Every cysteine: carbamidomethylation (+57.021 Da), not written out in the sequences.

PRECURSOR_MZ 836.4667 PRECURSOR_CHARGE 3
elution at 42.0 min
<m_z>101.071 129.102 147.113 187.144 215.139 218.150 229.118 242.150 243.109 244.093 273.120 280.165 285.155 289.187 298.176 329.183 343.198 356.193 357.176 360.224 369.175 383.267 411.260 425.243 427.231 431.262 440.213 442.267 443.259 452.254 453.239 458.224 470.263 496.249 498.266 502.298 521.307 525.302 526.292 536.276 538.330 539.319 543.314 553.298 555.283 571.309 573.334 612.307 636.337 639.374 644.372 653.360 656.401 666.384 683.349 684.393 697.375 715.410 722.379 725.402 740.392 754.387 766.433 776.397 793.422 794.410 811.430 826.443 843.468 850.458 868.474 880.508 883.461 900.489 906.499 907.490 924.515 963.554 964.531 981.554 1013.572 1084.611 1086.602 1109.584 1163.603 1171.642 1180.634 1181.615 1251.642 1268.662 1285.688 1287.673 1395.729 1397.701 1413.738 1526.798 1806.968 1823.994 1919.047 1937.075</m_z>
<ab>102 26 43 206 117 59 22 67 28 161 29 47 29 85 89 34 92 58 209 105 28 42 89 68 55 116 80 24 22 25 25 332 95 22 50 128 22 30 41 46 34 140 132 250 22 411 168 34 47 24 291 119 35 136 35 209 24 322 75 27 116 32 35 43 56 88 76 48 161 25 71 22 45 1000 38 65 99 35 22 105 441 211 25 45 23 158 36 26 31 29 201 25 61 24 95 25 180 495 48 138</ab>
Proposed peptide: TIQDIIPSLLQNSALGQAAAAAAAAK
Est. probability: 99%
Precursor mass error: +1.1 ppm
Bond coverage: 23 of 25
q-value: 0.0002
Taxon: Acanthamoeba castellanii
Neutral mass: 2506.378 Da
Assignments: immonium Q 101.071, y1-H2O 129.102, y1 147.113, a2 187.144, b2 215.139, y2 218.150, int DI 229.118, int IQ 242.150, int QN 243.109, int QD 244.093, int NSA 273.120, int IPS-H2O 280.165, int AAAA 285.155, y3 289.187, int IPS 298.176, int SALG 329.183, b3 343.198, int LQN 356.193, int IQD 357.176, y4 360.224, int IIPS 411.260, y5 431.262, b4-H2O 440.213, int SLLQ 442.267, b4 458.224, int IQDI 470.263, y6 502.298, int PSLLQ 539.319, a5 543.314, b5-H2O 553.298, b5 571.309, y7 573.334, y8 644.372, int PSLLQN 653.360, a6 656.401, b6-H2O 666.384, b6 684.393, y9 715.410, y10-NH3 826.443, y10 843.468, b8 868.474, y11-NH3 883.461, y11 900.489, b9-H2O 963.554, b9-NH3 964.531, b9 981.554, y12 1013.572, y13 1084.611, y14 1171.642, y15-NH3 1268.662, y15 1285.688, y16-H2O 1395.729, y16 1413.738, y20-NH3 1806.968, y20 1823.994, y21 1937.075

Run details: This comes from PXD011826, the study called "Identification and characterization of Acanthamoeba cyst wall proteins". Species: Acanthamoeba castellanii str. Neff. Experimental condition: strain: Neff; material: purified mature cyst walls. Proteins were subjected to digestion with trypsin.